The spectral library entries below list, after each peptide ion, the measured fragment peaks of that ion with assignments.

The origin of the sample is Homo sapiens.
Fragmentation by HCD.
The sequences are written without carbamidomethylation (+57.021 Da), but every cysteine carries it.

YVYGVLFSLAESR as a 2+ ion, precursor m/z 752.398
> [110.072, 5]
> [120.081, 22] = imm. F
> [129.102, 5]
> [136.076, 100] = imm. Y
> [143.118, 4]
> [157.134, 7] = int LA-CO
> [171.113, 4]
> [173.129, 6] = int SL-CO
> [175.119, 7] = y1
> [185.129, 8] = int LA
> [201.124, 5] = int SL
> [221.092, 16] = int YG
> [233.165, 4]
> [235.144, 92] = a2
> [262.151, 18] = y2
> [263.138, 39] = b2
> [270.181, 4] = int GVL
> [317.186, 4]
> [320.160, 31] = int VYG
> [391.193, 5] = y3
> [433.246, 5] = int YGVL
> [455.227, 10] = a4
> [462.229, 11] = y4
> [483.224, 16] = b4
> [487.249, 23]
> [537.274, 4]
> [554.298, 5]
> [575.313, 9] = y5
> [662.347, 40] = y6
> [687.363, 5]
> [774.395, 13]
> [809.414, 67] = y7
> [887.480, 11]
> [922.499, 81] = y8
> [1000.556, 4]
> [1021.570, 14] = y9
> [1078.588, 44] = y10
> [1080.582, 6]
> [1174.616, 5]
> [1241.652, 61] = y11
Estimated confidence: 99%

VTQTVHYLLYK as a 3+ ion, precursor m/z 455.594
> [110.073, 4] = imm. H
> [119.083, 4]
> [128.108, 19]
> [129.103, 12] = y1-H2O
> [130.087, 7] = y1-NH3
> [136.077, 11] = imm. Y
> [147.114, 15] = y1
> [173.130, 46] = a2
> [195.077, 4]
> [201.125, 32] = b2
> [212.104, 4] = int TQ-H2O
> [230.115, 19] = int TQ
> [239.090, 4]
> [310.178, 15] = y2
> [311.175, 6] = b3-H2O
> [313.151, 3] = int TQT-H2O
> [331.163, 5] = int TQT
> [406.763, 8]
> [412.222, 5] = b4-H2O
> [418.741, 9] = y6++
> [423.176, 3]
> [423.266, 6] = y3
> [449.587, 9] = precursor-H2O+++
> [468.272, 4] = y7++
> [518.800, 13] = y8++
> [536.351, 4] = y4
> [565.312, 4]
> [573.824, 30] = y9-H2O++
> [574.318, 65] = y9-NH3++
> [582.829, 26] = y9++
> [606.829, 6]
> [624.348, 15] = y10-H2O++
> [633.352, 100] = y10++
> [638.344, 13]
> [699.413, 11] = y5
> [836.472, 15] = y6
> [935.536, 6] = y7
> [956.535, 4]
> [957.523, 3]
> [1036.593, 13] = y8
Estimated confidence: 99%

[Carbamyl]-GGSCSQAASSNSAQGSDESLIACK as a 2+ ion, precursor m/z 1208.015
> [147.113, 14] = y1
> [244.105, 13]
> [245.089, 12] = b3
> [307.143, 42] = y2
> [331.235, 14]
> [342.142, 13]
> [378.181, 100] = y3
> [383.133, 16]
> [387.108, 34] = b4-H2O
> [399.162, 24]
> [401.144, 19]
> [405.120, 16] = b4
> [417.174, 19]
> [418.178, 20]
> [432.181, 12]
> [460.278, 14]
> [461.282, 14]
> [491.264, 38] = y4
> [516.241, 30]
> [577.206, 11]
> [604.349, 15] = y5
> [620.211, 17] = b6
> [648.243, 12]
> [674.222, 12] = b7-NH3
> [691.248, 70] = b7
> [691.378, 36] = y6
> [692.372, 26]
> [820.429, 20] = y7
> [848.465, 16]
> [935.456, 12] = y8
> [1050.565, 13]
> [1079.505, 28] = y10
> [1164.603, 98]
> [1190.581, 48]
> [1278.604, 16] = y12
> [1365.643, 18] = y13
> [1566.710, 28] = y15
> [1653.748, 36] = y16
> [1724.779, 27] = y17
> [1795.802, 22] = y18
Estimated confidence: 99%

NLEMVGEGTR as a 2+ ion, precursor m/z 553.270
> [138.092, 12]
> [141.102, 3]
> [155.119, 17]
> [157.109, 3] = y1-H2O
> [158.093, 4] = y1-NH3
> [169.099, 3]
> [175.120, 15] = y1
> [183.114, 25]
> [183.128, 3]
> [187.731, 3]
> [189.186, 3]
> [196.967, 3]
> [200.141, 100] = a2
> [211.109, 31] = b2-NH3
> [228.115, 5]
> [228.136, 64] = b2
> [243.135, 3] = int LE
> [276.169, 5] = y2
> [298.143, 5]
> [319.722, 3]
> [321.644, 3]
> [322.141, 13]
> [333.189, 45] = y3
> [334.188, 3]
> [340.152, 12] = b3-NH3
> [357.180, 39] = b3
> [419.943, 4]
> [454.978, 7]
> [462.237, 5] = y4
> [464.970, 14]
> [479.977, 4]
> [490.957, 4]
> [519.255, 74] = y5
> [601.068, 4]
> [618.323, 43] = y6
> [749.365, 80] = y7
> [860.396, 15] = y8-H2O
> [878.408, 85] = y8
> [911.564, 4]
> [1001.480, 6]
Estimated confidence: 99%